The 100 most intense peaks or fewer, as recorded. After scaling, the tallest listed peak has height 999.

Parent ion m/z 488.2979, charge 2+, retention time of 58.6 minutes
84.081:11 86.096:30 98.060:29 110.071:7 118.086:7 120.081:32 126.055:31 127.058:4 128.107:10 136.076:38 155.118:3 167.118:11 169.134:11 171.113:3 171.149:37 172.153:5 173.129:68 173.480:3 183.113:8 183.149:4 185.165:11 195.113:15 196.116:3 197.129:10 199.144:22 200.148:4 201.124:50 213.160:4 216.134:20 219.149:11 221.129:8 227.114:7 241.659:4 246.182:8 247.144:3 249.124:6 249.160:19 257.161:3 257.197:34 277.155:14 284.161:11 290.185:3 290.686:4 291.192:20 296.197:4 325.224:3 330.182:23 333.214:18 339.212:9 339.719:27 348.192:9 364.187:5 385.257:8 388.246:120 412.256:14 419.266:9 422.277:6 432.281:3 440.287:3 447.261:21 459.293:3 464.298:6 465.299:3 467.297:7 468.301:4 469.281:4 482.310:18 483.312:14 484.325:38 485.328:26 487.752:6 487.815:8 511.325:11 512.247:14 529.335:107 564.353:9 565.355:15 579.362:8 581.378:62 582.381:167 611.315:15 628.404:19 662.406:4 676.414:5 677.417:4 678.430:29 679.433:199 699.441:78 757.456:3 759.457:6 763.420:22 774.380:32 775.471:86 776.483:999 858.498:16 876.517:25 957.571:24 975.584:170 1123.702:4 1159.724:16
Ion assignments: 84.08 imm(K-NH3); 118.09 y1; 120.08 imm(F); 173.13 a2; 183.11 b2-H2O; 201.12 b2; 246.18 y2; 284.16 int PVS; 296.20 int VPV; 330.18 b3-H2O; 333.21 y3; 348.19 b3; 412.26 int PVSK; 419.27 a4; 432.28 y4; 447.26 b4; 511.33 y5-H2O; 529.34 y5; 628.40 y6; 757.46 y7-H2O; 775.47 y7; 876.52 y8; 975.58 prec
Potential peptides:
1. VTFVPVSKV, probability 99%
Chemical formula: C47H78N10O12
Error: +1.2 ppm
Backbone bonds with an ion: 8 of 8
From protein: Selenocysteine lyase (SCLY, Q96I15)
Location: 163-171
Species: Homo sapiens

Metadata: This sample is of Homo sapiens origin. Sample details: run type: fraction series; strain: SK-N-MC expressing HLA-A*02:01; material: cells; health: Ewing sarcoma; treatment: untreated; extract: HLA class I peptides (bb7.2 immunoprecipitation); fraction: 10. The peptides went into the measurement without being digested by a protease. MS instrument: Orbitrap Fusion.